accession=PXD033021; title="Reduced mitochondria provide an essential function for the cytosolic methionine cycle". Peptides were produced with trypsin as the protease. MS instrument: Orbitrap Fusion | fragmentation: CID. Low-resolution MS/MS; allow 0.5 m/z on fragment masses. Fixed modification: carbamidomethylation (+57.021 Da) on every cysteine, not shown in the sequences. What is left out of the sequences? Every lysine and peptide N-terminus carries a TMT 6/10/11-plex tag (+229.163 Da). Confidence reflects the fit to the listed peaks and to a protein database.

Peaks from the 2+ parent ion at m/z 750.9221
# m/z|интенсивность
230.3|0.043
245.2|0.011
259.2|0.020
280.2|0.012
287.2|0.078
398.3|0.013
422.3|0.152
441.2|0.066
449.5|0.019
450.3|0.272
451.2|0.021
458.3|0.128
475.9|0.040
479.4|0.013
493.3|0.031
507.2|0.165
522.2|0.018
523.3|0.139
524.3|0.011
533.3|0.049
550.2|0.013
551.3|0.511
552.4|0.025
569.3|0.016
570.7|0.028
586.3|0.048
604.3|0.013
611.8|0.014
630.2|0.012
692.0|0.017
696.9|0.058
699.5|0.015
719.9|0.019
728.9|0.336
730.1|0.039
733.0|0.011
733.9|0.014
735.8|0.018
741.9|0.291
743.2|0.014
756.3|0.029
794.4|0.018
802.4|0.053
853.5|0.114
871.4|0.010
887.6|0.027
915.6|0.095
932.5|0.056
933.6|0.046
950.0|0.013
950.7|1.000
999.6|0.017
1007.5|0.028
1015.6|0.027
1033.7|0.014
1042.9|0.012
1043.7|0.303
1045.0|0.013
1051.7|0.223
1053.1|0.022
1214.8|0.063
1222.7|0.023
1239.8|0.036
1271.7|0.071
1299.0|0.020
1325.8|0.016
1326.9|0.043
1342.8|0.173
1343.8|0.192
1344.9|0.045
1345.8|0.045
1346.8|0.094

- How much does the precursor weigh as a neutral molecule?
  Computed: 1499.830 Da. Method: (m/z − 1.00728) × 2.

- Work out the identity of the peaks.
  259.2 a1 | 287.2 b1 | 422.3 a2 | 441.2 y4-NH3 | 450.3 b2 | 451.2 b2+i | 458.3 y4 | 475.9 y9²⁺ | 523.3 a3 | 533.3 b3-H2O | 551.3 b3 | 552.4 b3+i | 586.3 y5 | 741.9 precursor-H2O²⁺ | 802.4 b6 | 853.5 y8 | 887.6 a7 | 915.6 b7 | 932.5 y9-H2O | 950.7 y9 | 1015.6 a8 | 1043.7 b8 | 1051.7 y10 | 1214.8 y11 | 1222.7 b10-NH3 | 1239.8 b10 | 1326.9 b11

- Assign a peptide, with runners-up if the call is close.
  #1 GYTPPGLQPVSR (very strong)

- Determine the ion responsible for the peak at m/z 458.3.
  The peak at m/z 458.3 is assigned to y4, which represents the last 4 residues (PVSR), charge 1+.